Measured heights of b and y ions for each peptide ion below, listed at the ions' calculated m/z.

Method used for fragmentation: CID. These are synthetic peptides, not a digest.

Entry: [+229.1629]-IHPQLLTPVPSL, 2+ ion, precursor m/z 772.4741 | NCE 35
316.187=57 [y3] 343.254=2 [b1] 415.255=1 [y4] 466.300=10 [b6++] 480.313=14 [b2]
512.308=19 [y5] 516.824=26 [b7++] 565.350=13 [b8++] 601.351=20 [y11++] 613.356=13 [y6]
614.884=76 [b9++] 663.411=7 [b10++] 705.424=4 [b4] 706.927=11 [b11++] 726.440=2 [y7]
818.509=8 [b5] 839.524=1 [y8] 931.593=29 [b6] 1032.640=65 [b7] 1064.635=6 [y10]
1201.694=2 [y11] 1228.761=100 [b9]

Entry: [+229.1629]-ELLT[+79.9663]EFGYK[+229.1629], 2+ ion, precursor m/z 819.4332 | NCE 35
359.213=26 [b1] 376.276=30 [y1] 472.297=35 [b2] 539.339=17 [y2] 585.381=39 [b3]
596.361=39 [y3] 743.429=65 [y4] 872.472=100 [y5] 895.438=9 [b5] 1042.506=17 [b6]
1053.486=9 [y6] 1099.527=4 [b7] 1166.570=4 [y7] 1262.591=13 [b8] 1279.654=9 [y8]

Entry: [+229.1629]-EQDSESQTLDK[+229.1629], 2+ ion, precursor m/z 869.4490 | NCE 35
359.213=14 [b1] 376.276=71 [y1] 487.271=10 [b2] 491.303=15 [y2] 602.298=100 [b3]
604.387=10 [y3] 689.330=8 [b4] 690.346=2 [y10++] 705.434=14 [y4] 818.373=25 [b5]
833.493=6 [y5] 905.405=7 [b6] 920.525=27 [y6] 1033.464=12 [b7] 1049.568=5 [y7]
1134.511=9 [b8] 1136.600=84 [y8] 1247.595=8 [b9] 1251.627=10 [y9] 1362.622=92 [b10]
1379.685=8 [y10]

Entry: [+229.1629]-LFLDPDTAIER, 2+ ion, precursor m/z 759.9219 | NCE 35
343.254=6 [b1] 490.323=7 [b2] 603.407=6 [b3] 718.434=100 [b4] 801.410=90 [y7]
916.437=4 [y8] 930.513=22 [b6] 1029.521=4 [y9] 1102.598=2 [b8] 1176.589=8 [y10]
1215.682=2 [b9] 1344.725=3 [b10]

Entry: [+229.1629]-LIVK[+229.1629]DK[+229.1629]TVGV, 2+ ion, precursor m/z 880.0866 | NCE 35
343.254=12 [b1] 456.338=16 [b2] 514.349=12 [b5++] 555.407=10 [b3] 602.887=4 [y7++]
652.421=7 [y8++] 692.978=31 [b6++] 708.963=14 [y9++] 732.482=91 [y5] 743.502=48 [b7++]
793.036=82 [b8++] 821.547=40 [b9++] 847.509=15 [y6] 912.665=10 [b4] 1027.692=100 [b5]
1204.767=15 [y7] 1303.835=18 [y8] 1416.919=12 [y9] 1585.066=3 [b8]

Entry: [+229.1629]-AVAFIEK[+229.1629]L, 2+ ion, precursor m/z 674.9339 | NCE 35
301.207=26 [b1] 400.276=28 [b2] 471.313=27 [b3] 489.360=29 [y2] 609.387=34 [b7++]
618.402=100 [y3] 731.465=41 [b5] 860.508=24 [b6] 878.555=32 [y5] 949.592=42 [y6]
1048.660=25 [y7]

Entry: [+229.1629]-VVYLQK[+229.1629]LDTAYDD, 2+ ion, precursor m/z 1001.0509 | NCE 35
329.239=8 [b1] 412.135=1 [y3] 428.307=10 [b2] 591.370=9 [b3] 595.389=8 [b6++]
651.931=12 [b7++] 704.454=7 [b4] 705.869=4 [y10++] 709.445=48 [b8++] 759.968=28 [b9++]
787.401=3 [y11++] 795.487=40 [b10++] 812.331=2 [y7] 832.513=8 [b5] 836.935=2 [y12++]
877.019=28 [b11++] 934.532=100 [b12++] 1169.589=6 [y8] 1189.771=4 [b6] 1297.647=3 [y9]
1302.855=3 [b7] 1410.731=5 [y10] 1417.882=2 [b8] 1573.795=6 [y11] 1672.863=4 [y12]

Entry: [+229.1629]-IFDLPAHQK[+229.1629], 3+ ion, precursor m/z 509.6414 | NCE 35
321.200=23 [y3++] 343.254=4 [b1] 356.719=4 [y4++] 376.276=19 [y1] 405.245=14 [y5++]
461.787=100 [y6++] 490.323=5 [b2] 576.324=12 [b8++] 592.835=3 [y8++] 605.350=70 [b3]
641.393=6 [y3] 712.430=3 [y4] 718.434=14 [b4] 815.486=1 [b5] 886.524=16 [b6]

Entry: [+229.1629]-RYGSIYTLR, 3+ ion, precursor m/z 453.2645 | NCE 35
175.119=37 [y1] 193.639=8 [b1++] 275.171=2 [b2++] 276.661=6 [y4++] 288.203=11 [y2]
303.682=5 [b3++] 333.203=17 [y5++] 347.198=18 [b4++] 376.719=2 [y6++] 386.271=5 [b1]
389.251=52 [y3] 403.740=15 [b5++] 405.229=1 [y7++] 485.271=33 [b6++] 486.761=3 [y8++]
535.795=100 [b7++] 549.335=1 [b2] 552.314=94 [y4] 592.337=92 [b8++] 606.356=2 [b3]
665.398=17 [y5] 693.388=1 [b4] 752.430=4 [y6] 806.472=4 [b5] 809.452=4 [y7]
969.536=3 [b6] 972.515=4 [y8] 1070.583=7 [b7]

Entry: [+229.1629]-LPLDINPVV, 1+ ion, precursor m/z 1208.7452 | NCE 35
343.254=4 [b1] 428.250=2 [y4] 440.307=3 [b2] 553.391=16 [b3] 668.418=77 [b4]
781.502=38 [b5] 866.498=35 [y8] 895.545=100 [b6] 992.598=10 [b7] 1091.666=42 [b8]

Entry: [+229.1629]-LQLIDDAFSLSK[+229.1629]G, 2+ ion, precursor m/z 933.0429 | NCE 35
343.254=34 [b1] 433.297=14 [y2] 434.260=6 [y6++] 469.779=2 [y7++] 471.313=68 [b2]
520.329=34 [y3] 584.397=63 [b3] 633.413=18 [y4] 641.348=1 [y10++] 697.481=48 [b4]
720.445=36 [y5] 761.919=2 [y12++] 812.508=100 [b5] 867.514=29 [y6] 895.527=4 [b12++]
927.535=10 [b6] 938.551=39 [y7] 998.572=16 [b7] 1053.578=59 [y8] 1145.640=14 [b8]
1168.605=30 [y9] 1232.672=6 [b9] 1281.689=21 [y10] 1345.756=4 [b10] 1394.773=8 [y11]
1432.788=5 [b11] 1522.831=5 [y12]